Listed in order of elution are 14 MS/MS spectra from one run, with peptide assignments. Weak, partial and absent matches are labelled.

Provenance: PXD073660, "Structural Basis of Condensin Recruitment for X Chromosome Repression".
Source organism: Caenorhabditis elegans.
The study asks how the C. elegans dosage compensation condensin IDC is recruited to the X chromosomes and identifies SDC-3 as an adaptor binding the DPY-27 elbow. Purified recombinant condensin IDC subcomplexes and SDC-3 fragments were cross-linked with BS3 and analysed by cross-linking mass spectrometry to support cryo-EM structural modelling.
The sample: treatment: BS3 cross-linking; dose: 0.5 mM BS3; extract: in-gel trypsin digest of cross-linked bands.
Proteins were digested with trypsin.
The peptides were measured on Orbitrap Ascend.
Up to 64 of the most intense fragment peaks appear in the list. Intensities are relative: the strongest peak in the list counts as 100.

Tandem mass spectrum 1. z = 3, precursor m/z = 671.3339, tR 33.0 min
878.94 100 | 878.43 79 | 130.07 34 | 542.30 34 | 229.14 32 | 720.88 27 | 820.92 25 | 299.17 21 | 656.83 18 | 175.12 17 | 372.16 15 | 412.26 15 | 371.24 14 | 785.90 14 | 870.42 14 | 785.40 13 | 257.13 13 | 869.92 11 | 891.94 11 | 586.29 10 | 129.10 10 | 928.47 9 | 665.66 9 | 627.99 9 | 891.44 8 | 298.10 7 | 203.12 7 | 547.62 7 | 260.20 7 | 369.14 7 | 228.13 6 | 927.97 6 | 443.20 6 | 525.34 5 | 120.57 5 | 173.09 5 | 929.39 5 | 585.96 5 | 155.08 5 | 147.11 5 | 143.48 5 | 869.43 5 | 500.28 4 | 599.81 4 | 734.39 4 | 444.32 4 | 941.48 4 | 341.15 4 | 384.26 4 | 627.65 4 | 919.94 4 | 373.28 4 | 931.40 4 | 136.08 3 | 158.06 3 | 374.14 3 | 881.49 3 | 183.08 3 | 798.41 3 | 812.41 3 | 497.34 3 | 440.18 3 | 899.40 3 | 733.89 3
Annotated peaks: y1 +R at 175.12 | y3 +PV at 371.24 | y4 +E at 500.28 | y9^2+ at 542.30 | y10^2+ +D at 599.81 | y11^2+ +N at 656.83 | y12^2+ +K at 720.88 | y13^2+ +E at 785.40 | y14^2+ +A at 820.92 | y14^3+ at 547.62 | y15^2+ +D at 878.43 | y15^3+ at 585.96 | y16^2+ +V at 927.97 | b1 +(+26)-M at 158.06 | b2 +V at 257.13 | b3 +D at 372.16 | b4 +A at 443.20 | y7-17 at 881.49 | y14-17^2+ at 812.41 | y15-18^2+ at 869.43 | y15-17^2+ at 869.92 | a1 at 130.07 | a2 at 229.14 | precursor-17^3+ at 665.66 | internal NI at 228.13 | internal ANI at 299.17 | y15^3+ isotope at 586.29 | y13^2+ isotope at 785.90 | y15-17^2+ isotope at 870.42 | y15^2+ isotope at 878.94 | y16^2+ isotope at 928.47
Interpretation: (+26)-MVDAEKNDANIREEPVR (probable)

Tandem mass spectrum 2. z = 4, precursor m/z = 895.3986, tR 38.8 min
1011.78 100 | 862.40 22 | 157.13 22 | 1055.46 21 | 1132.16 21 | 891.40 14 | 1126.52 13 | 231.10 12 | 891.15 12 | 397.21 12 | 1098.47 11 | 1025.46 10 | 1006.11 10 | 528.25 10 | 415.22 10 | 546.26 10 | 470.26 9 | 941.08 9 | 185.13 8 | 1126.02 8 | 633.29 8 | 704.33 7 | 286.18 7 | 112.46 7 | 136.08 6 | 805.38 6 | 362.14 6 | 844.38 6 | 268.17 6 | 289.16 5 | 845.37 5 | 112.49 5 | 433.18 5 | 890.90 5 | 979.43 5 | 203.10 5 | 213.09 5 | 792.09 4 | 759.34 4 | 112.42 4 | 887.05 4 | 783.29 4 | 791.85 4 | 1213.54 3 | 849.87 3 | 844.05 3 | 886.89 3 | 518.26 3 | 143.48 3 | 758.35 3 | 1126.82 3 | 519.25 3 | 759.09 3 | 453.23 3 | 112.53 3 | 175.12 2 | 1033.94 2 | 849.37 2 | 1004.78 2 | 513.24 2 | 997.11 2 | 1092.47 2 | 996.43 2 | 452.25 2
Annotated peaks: y1 +R at 175.12 | y2 +N at 289.16 | y4 +TE at 519.25 | y5 +N at 633.29 | y6 +A at 704.33 | y7 +T at 805.38 | y8 +G at 862.40 | y9 +Y at 1025.46 | y9^2+ at 513.24 | y10 +T at 1126.52 | y11 +S at 1213.54 | y20^2+ at 1126.02 | y23^3+ +AAD(na) at 844.05 | y25^3+ +YQ at 941.08 | y26^3+ +D at 979.43 | y27^3+ +P at 1011.78 | y28^3+ +M at 1055.46 | y29^3+ +E at 1098.47 | y30^3+ +T at 1132.16 | y30^4+ at 849.37 | b2 +AL at 185.13 | b3 +T at 286.18 | b4 +E at 415.22 | b5 +M at 546.26 | b7 +PD at 758.35 | b18^2+ at 1033.94 | y8-17 at 845.37 | b3-18 at 268.17 | b4-18 at 397.21 | b5-18 at 528.25 | a2 at 157.13 | a5 at 518.26 | precursor-18^4+ at 890.90 | precursor-17^4+ at 891.15 | internal TT at 203.10 | internal PD at 213.09 | internal TE at 231.10 | internal TEM at 362.14 | imm Y at 136.08 | y23^3+ isotope at 844.38 | precursor-17^4+ isotope at 891.40
Interpretation: ALTEMPDYQAADERPNNQPTTSTYGTANTENR and a sodium ion in place of a proton (+21.982 Da), position not fixed by the fragments (probable)

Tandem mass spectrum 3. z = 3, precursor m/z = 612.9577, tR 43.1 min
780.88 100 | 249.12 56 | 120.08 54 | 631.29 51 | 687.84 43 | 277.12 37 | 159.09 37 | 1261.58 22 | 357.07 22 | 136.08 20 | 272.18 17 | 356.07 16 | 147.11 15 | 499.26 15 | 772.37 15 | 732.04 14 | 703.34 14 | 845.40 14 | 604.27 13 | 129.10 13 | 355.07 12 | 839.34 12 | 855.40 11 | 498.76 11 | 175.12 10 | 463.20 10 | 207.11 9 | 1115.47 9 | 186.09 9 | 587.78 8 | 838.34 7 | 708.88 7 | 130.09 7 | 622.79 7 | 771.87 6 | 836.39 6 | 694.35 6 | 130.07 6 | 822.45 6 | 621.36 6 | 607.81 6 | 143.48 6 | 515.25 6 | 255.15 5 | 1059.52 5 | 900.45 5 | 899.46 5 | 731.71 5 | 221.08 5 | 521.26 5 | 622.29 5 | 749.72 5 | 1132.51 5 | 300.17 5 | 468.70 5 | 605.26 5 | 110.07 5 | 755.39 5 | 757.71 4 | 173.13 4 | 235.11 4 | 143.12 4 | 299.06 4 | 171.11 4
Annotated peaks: y1 +K at 147.11 | y8 at 1059.52 | y9^2+ +D at 587.78 | y10 +S at 1261.58 | y10^2+ at 631.29 | y11^2+ +L at 687.84 | y12^2+ +W at 780.88 | y13^2+ +E at 845.40 | b2 +FE at 277.12 | b3 +W at 463.20 | y1-18 at 129.10 | y1-17 at 130.09 | y8-18^2+ at 521.26 | y10-18^2+ at 622.29 | y10-17^2+ at 622.79 | y12-18^2+ at 771.87 | y12-17^2+ at 772.37 | y13-18^2+ at 836.39 | a2 at 249.12 | internal WL-28 at 272.18 | internal WL at 300.17 | imm H at 110.07 | imm F at 120.08 | imm W at 159.09
Interpretation: FEWLSDEEAH(cam)FNKK (outside chance) / FEWLSDEEAHFNK(cam)K (outside chance) / FEWLSDEE(cam)AHFNKK (outside chance) / FEWLSDE(cam)EAHFNKK (outside chance)

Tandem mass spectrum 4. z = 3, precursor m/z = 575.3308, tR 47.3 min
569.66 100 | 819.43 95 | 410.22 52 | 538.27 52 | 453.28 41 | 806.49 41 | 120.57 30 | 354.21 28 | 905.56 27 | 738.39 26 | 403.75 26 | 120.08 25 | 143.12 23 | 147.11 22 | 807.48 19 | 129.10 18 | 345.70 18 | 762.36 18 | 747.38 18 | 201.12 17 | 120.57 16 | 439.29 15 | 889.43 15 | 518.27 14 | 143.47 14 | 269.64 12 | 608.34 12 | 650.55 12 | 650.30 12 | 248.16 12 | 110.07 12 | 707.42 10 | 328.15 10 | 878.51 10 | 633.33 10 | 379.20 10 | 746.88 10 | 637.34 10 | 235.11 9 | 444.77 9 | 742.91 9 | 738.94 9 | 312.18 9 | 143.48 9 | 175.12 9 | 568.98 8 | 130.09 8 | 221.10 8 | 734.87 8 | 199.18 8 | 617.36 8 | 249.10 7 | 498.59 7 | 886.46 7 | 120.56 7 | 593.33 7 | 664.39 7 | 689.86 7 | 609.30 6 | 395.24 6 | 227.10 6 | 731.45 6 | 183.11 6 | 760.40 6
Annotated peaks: y1 +K at 147.11 | y2 +T at 248.16 | y3 +M at 379.20 | y5 +TI at 593.33 | y7 +PE at 819.43 | y7^2+ at 410.22 | b6 at 707.42 | b6^2+ at 354.21 | b7 +V at 806.49 | b7^2+ at 403.75 | b8 +V at 905.56 | b8^2+ at 453.28 | y1-18 at 129.10 | y1-17 at 130.09 | b6-17^2+ at 345.70 | b7-17^2+ at 395.24 | b8-17^2+ at 444.77 | b11-17^2+ at 608.34 | b12-18^2+ at 664.39 | precursor-17^3+ at 569.66 | internal PE at 227.10 | internal PET at 328.15
Interpretation: (+26)-KIRPADVVPETIMTK (outside chance)

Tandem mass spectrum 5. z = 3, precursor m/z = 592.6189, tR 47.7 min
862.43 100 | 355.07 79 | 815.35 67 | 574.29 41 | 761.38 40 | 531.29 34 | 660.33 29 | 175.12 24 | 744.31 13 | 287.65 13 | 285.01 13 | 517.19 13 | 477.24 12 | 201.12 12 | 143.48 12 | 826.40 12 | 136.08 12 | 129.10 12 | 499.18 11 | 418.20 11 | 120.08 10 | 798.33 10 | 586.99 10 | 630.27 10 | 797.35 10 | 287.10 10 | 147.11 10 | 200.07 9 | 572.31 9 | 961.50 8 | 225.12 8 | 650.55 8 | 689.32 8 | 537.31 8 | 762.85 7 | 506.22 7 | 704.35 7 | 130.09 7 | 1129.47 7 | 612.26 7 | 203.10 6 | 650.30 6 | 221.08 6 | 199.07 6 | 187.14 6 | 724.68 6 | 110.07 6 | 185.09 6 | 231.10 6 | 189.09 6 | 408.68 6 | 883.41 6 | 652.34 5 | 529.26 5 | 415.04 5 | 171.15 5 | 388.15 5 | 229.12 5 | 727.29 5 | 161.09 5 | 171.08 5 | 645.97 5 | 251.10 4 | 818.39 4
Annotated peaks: y1 +R at 175.12 | y3 +QD at 418.20 | y4 +L at 531.29 | y5 +E at 660.33 | y6 +T at 761.38 | y7 +T at 862.43 | y8 +V at 961.50 | b2 +D(cam)N at 287.10 | b3 +T at 388.15 | b4 +E at 517.19 | b5 +L at 630.27 | b6 +N at 744.31 | b7 +A at 815.35 | b4-18 at 499.18 | b5-18 at 612.26 | b6-17 at 727.29 | b7-18 at 797.35 | b7-17 at 798.33 | internal TT-18 at 185.09 | internal VT at 201.12 | internal TT at 203.10 | internal TE at 231.10
Interpretation: D(cam)NTELNAVTTELQDR (uncertain) / (cam)-DNTELNAVTTELQDR (outside chance)

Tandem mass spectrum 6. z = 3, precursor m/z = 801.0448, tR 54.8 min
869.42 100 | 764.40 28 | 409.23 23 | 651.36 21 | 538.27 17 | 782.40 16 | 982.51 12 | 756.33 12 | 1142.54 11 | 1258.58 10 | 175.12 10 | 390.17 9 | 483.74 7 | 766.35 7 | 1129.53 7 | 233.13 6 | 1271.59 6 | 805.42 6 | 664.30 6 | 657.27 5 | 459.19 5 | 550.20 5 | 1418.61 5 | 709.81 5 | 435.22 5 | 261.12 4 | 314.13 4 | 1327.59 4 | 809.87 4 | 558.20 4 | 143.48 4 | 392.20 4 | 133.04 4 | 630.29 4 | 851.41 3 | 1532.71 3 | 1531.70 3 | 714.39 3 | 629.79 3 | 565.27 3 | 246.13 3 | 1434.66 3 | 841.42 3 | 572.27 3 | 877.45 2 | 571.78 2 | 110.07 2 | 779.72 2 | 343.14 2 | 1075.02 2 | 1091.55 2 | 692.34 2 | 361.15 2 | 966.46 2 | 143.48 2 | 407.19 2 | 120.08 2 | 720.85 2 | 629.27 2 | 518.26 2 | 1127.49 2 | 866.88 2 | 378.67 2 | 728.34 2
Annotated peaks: y1 +R at 175.12 | y3 +PH at 409.23 | y4 +E at 538.27 | y5 +I at 651.36 | y6 +M at 782.40 | y8 +IS at 982.51 | y9 +C(cam) at 1142.54 | y9^2+ at 571.78 | y10 +E at 1271.59 | y11 +Y at 1434.66 | b5 at 558.20 | b6 +V at 657.27 | b7 +V at 756.33 | b7^2+ at 378.67 | b8 +L at 869.42 | b8^2+ at 435.22 | b9 +P at 966.46 | b9^2+ at 483.74 | b10 +Y at 1129.53 | b10^2+ at 565.27 | b11 +E at 1258.58 | b11^2+ at 629.79 | b12 +C(cam) at 1418.61 | b12^2+ at 709.81 | b13 +I at 1531.70 | b13^2+ at 766.35 | b14^2+ +S at 809.87 | y3-17 at 392.20 | b7-64 at 692.34 | b8-64 at 805.42 | b8-18 at 851.41 | a6 at 629.27 | a7 at 728.34 | a8 at 841.42 | internal PY-28 at 233.13 | internal PY at 261.12 | internal C(cam)IS-18 at 343.14 | internal C(cam)IS at 361.15 | internal PYE at 390.17 | internal PYEC(cam) at 550.20 | imm H at 110.07 | imm C(cam) at 133.04 | y9^2+ isotope at 572.27 | b11^2+ isotope at 630.29 | b13 isotope at 1532.71
Interpretation: M(ox)TDGHVVLPYEC(cam)ISMIEPHR picked at isotope +1 (probable)

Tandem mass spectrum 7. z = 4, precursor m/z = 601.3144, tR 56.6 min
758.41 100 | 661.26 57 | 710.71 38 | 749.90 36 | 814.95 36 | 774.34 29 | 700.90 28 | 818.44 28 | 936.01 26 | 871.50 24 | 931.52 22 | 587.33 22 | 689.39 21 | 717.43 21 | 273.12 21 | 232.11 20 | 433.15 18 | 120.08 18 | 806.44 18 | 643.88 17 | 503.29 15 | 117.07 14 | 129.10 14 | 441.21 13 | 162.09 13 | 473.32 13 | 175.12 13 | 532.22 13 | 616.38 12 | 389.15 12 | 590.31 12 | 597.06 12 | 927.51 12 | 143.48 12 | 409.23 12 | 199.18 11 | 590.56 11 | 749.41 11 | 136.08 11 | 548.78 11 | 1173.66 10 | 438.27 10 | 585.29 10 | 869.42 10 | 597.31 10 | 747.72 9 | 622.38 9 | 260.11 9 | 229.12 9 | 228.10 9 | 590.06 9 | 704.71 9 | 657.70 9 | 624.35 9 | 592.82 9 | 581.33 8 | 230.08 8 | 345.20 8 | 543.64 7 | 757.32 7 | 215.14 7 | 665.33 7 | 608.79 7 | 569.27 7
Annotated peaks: y4 at 473.32 | y6 +SE at 689.39 | y6^2+ at 345.20 | y7 +E at 818.44 | y8 +I at 931.52 | y10 +NK at 1173.66 | y10^2+ at 587.33 | y11^2+ +I at 643.88 | y12^2+ +N at 700.90 | y13^2+ +D at 758.41 | y14^2+ +I at 814.95 | y14^3+ at 543.64 | y15^2+ +L at 871.50 | y15^3+ at 581.33 | y16^2+ +E at 936.01 | y16^3+ at 624.35 | y18^3+ +C(cam)V at 710.71 | b2 +(cam)-SQ at 273.12 | b3 +C(cam) at 433.15 | b4 +V at 532.22 | b5 +E at 661.26 | b6 +L at 774.34 | y1-18 at 129.10 | y13-18^2+ at 749.41 | y13-17^2+ at 749.90 | y14-17^2+ at 806.44 | y16-17^2+ at 927.51 | b6-17 at 757.32 | b7-18 at 869.42 | a1 at 117.07 | precursor-17^4+ at 597.06 | internal VE at 229.12 | internal DN at 230.08 | internal C(cam)V-28 at 232.11 | internal C(cam)V at 260.11 | internal C(cam)VE at 389.15 | precursor-17^4+ isotope at 597.31
Interpretation: (cam)-SQC(cam)VELIDNINKIESEGLRK (favoured)

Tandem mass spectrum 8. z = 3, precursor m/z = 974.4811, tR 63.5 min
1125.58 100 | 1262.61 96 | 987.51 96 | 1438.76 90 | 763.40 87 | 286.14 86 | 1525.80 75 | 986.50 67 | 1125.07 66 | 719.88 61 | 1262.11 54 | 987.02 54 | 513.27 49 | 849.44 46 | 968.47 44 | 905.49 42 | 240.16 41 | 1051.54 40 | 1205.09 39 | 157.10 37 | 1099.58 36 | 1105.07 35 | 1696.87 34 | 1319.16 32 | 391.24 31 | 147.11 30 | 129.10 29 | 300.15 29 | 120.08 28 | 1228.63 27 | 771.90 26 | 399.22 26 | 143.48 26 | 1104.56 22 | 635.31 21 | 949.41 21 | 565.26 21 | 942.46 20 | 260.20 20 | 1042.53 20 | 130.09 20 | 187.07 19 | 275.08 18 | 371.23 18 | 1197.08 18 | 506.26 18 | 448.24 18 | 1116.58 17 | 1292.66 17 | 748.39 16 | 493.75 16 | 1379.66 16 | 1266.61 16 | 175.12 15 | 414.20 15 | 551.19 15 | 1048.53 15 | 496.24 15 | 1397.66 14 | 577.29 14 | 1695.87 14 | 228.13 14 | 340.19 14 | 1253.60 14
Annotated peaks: y1 +K at 147.11 | y2 +I at 260.20 | y3 +M at 391.24 | y4 +D at 506.26 | y5 +E at 635.31 | y6 +I at 748.39 | y7 +T at 849.44 | y8 +H at 986.50 | y8^2+ at 493.75 | y9 +I at 1099.58 | y10 +E at 1228.63 | y12 +PL at 1438.76 | y12^2+ at 719.88 | y13 +S at 1525.80 | y13^2+ at 763.40 | b1 +(fo)-K at 157.10 | b16^2+ at 968.47 | y1-17 at 130.09 | b23-17^2+ at 1379.66 | a1 at 129.10 | internal VGE at 286.14 | internal GEL at 300.15 | internal PLE at 340.19 | internal VGEL at 399.22 | internal GELN at 414.20 | internal NC(cam)FE at 551.19 | imm F at 120.08
Interpretation: (fo)-KVGELNC(cam)FEYKSPLEIHTIEDMIK (uncertain) / KVGELNC(cam)FEYK(fo)SPLEIHTIEDMIK (outside chance) / K(fo)VGELNC(cam)FEYKSPLEIHTIEDMIK (outside chance)

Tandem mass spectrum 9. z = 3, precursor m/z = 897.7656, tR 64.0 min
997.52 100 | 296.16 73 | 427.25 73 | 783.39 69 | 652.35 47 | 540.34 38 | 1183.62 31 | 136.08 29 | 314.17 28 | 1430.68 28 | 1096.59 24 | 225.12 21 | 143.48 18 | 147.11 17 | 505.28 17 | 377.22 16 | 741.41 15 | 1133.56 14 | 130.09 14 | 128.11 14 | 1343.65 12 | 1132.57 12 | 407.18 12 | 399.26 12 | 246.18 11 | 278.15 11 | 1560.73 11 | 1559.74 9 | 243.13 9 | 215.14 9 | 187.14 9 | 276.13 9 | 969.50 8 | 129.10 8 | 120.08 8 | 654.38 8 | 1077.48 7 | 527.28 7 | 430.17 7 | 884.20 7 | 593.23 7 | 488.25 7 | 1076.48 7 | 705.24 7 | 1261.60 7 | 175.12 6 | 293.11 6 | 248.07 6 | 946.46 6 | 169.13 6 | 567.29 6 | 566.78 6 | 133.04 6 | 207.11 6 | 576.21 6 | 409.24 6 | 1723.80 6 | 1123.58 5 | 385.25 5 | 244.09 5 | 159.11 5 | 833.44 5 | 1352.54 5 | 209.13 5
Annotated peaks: y1 +K at 147.11 | y2 +V at 246.18 | y3 +M at 377.22 | y4 +Q at 505.28 | y5 +F at 652.35 | y6 +M at 783.39 | y8 +TI at 997.52 | y9 +V at 1096.59 | y10 +S at 1183.62 | y11 +C(cam) at 1343.65 | y12 +S at 1430.68 | y19^2+ at 1076.48 | b2 +(ac)-LS at 243.13 | b3 +A at 314.17 | b4 +L at 427.25 | b5 +I at 540.34 | b6 +N at 654.38 | b7 +S at 741.41 | b10 +GGN at 969.50 | b11 +Y at 1132.57 | b12 +E at 1261.60 | y1-18 at 129.10 | y1-17 at 130.09 | y4-17 at 488.25 | b2-18 at 225.12 | b3-18 at 296.16 | b4-18 at 409.24 | a1 at 128.11 | a2 at 215.14 | a4 at 399.26 | internal SC(cam) at 248.07 | internal FQ at 276.13 | internal YE at 293.11 | internal SALI at 385.25 | internal MFQ at 407.18 | imm F at 120.08 | imm C(cam) at 133.04 | imm Y at 136.08 | b11 isotope at 1133.56
Interpretation: (ac)-LSALINSGGNYESC(cam)SVTIMFQMVK (probable)

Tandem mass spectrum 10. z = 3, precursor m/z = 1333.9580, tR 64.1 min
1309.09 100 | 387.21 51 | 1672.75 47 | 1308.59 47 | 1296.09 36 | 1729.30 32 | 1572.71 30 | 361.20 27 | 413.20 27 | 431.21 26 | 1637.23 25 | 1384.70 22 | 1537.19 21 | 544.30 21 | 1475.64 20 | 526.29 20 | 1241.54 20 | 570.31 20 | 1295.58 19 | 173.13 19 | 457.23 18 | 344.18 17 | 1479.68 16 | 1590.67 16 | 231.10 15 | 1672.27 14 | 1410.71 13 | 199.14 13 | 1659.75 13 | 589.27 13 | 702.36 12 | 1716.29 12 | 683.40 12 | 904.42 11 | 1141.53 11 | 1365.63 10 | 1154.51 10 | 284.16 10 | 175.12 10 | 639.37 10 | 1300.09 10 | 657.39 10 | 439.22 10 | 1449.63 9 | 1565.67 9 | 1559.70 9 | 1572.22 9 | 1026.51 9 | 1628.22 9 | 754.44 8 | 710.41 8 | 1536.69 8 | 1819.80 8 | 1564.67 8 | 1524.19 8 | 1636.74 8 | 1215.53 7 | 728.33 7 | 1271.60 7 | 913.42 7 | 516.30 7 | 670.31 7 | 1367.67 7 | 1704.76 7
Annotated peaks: -
Interpretation: unidentified

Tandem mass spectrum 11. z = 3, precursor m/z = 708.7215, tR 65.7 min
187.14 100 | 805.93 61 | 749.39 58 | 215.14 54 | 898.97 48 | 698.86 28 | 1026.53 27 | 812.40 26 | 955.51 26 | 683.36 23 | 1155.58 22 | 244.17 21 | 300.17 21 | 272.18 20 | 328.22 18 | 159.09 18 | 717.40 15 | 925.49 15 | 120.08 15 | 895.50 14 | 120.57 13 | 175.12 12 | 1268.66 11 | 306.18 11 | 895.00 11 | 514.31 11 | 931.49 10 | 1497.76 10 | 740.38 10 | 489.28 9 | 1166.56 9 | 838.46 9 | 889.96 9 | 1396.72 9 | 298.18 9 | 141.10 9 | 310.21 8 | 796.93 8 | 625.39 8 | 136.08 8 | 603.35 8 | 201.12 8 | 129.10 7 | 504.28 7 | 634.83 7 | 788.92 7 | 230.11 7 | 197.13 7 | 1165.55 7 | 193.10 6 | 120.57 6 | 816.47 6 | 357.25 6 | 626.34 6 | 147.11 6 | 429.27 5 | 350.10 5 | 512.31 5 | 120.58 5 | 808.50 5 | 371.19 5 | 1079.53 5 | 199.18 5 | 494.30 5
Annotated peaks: y1 +R at 175.12 | y4 +SNL at 489.28 | y5 +H at 626.34 | y6 +G at 683.36 | y7 +E at 812.40 | y8 +L at 925.49 | y9 +T at 1026.53 | y10 +E at 1155.58 | y11 +L at 1268.66 | y11^2+ at 634.83 | y13 +GA at 1396.72 | y13^2+ at 698.86 | y14 +T at 1497.76 | y14^2+ at 749.39 | y15^2+ +L at 805.93 | y16^2+ +W at 898.97 | y17^2+ +L at 955.51 | b2 +TL at 215.14 | b3 +L at 328.22 | b4 +W at 514.31 | y14-18^2+ at 740.38 | y15-18^2+ at 796.93 | y16-18^2+ at 889.96 | b2-18 at 197.13 | b3-18 at 310.21 | a2 at 187.14 | internal TGA at 230.11 | internal LW-28 at 272.18 | internal LW at 300.17 | internal GALE at 371.19 | imm W at 159.09
Interpretation: TLLWLTGALETLEGHSNLR (secure)

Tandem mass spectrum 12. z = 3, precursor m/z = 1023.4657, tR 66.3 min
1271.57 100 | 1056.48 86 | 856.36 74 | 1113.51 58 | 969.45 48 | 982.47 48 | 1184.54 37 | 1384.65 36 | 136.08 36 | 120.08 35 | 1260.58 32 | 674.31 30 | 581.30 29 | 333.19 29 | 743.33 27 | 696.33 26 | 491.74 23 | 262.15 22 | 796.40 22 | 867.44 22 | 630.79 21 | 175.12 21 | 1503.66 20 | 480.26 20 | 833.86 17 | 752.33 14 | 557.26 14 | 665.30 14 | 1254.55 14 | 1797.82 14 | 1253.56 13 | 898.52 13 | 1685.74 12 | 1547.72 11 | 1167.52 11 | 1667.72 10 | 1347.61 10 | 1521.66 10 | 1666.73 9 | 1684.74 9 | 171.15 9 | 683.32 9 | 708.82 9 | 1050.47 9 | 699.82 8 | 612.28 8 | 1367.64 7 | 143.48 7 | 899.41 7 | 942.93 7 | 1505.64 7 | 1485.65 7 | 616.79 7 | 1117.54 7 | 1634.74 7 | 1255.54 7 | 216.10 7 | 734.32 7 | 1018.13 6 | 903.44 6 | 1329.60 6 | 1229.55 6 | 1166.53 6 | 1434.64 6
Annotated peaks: -
Interpretation: no reliable match

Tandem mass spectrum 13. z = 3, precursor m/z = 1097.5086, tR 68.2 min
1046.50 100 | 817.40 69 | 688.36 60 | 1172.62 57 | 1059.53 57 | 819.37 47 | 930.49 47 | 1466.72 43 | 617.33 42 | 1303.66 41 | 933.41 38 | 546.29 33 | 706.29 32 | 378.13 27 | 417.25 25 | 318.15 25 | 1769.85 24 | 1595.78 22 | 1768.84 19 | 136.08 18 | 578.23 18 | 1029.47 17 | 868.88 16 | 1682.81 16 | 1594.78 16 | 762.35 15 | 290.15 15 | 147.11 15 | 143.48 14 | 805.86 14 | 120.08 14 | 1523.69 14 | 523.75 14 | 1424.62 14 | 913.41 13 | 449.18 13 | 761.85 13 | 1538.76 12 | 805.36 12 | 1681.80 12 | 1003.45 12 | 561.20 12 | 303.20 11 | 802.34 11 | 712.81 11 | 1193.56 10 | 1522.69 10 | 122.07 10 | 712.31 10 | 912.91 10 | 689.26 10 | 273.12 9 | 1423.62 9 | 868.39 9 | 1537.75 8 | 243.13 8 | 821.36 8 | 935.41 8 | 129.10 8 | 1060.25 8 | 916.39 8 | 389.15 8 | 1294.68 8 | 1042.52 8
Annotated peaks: y1 +K at 147.11 | y3 +GV at 303.20 | y4 +N at 417.25 | y5 +E at 546.29 | y6 +A at 617.33 | y7 +A at 688.36 | y8 +E at 817.40 | y9 +L at 930.49 | y10 +E at 1059.53 | y11 +L at 1172.62 | y12 +M at 1303.66 | y13 +Y at 1466.72 | y14 +A at 1537.75 | y15 +G at 1594.78 | y16 +S at 1681.80 | y17 +S at 1768.84 | b2 +(+26)-QY at 318.15 | b3 +M at 449.18 | b4 +E at 578.23 | b5 +Q at 706.29 | b6 +L at 819.37 | b7 +N at 933.41 | b8 +I at 1046.50 | b9 +F at 1193.56 | b11 +DD at 1423.62 | b12 +V at 1522.69 | y1-18 at 129.10 | b4-17 at 561.20 | b5-17 at 689.26 | b6-17 at 802.34 | b7-17 at 916.39 | b8-17 at 1029.47 | a2 at 290.15 | internal LE at 243.13 | internal FDD at 378.13 | internal MEQ at 389.15 | imm F at 120.08 | imm Y at 136.08 | b11 isotope at 1424.62 | b12 isotope at 1523.69 | y14 isotope at 1538.76 | y15 isotope at 1595.78 | y16 isotope at 1682.81 | y17 isotope at 1769.85
Interpretation: (+26)-QYMEQLNIFDDVSSGAYMLELEAAENGVK (favoured)

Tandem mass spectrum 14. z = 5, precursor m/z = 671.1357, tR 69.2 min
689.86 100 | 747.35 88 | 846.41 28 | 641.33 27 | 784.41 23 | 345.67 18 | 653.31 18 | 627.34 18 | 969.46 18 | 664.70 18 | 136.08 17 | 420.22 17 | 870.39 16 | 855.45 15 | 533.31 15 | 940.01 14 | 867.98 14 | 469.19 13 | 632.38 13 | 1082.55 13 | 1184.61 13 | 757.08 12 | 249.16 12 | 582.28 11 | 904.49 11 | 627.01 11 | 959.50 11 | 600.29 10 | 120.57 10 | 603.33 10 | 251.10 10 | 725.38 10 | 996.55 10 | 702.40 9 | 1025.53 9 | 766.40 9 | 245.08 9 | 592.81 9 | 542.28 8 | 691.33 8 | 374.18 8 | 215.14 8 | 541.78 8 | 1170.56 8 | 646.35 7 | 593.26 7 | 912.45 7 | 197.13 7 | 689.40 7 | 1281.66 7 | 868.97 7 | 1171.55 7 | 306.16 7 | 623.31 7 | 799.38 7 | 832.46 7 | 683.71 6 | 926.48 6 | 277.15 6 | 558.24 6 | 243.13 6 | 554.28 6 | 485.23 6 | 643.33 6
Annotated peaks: y2 +MR at 306.16 | y6^2+ at 345.67 | y7 +G at 747.35 | y7^2+ at 374.18 | y8 +V at 846.41 | y9 +L at 959.50 | y11 +PQ at 1184.61 | y11^2+ at 592.81 | y12 +P at 1281.66 | y12^2+ at 641.33 | y13^2+ +P at 689.86 | y14^2+ +A at 725.38 | b2 +EL at 243.13 | b5 +EDI at 600.29 | b7 +AL at 784.41 | b8 +A at 855.45 | b9 +A at 926.48 | b11 +DE at 1170.56 | b4-18 at 469.19 | b5-18 at 582.28 | b6-18 at 653.31 | b7-18 at 766.40 | a2 at 215.14 | internal ED at 245.08 | internal PPPQ at 420.22 | internal PPPQL at 533.31 | internal PPPQLV at 632.38
Interpretation: ELEDIALAADEVAELMTSAPPPQLVGPSAEMR picked at isotope +1 (secure)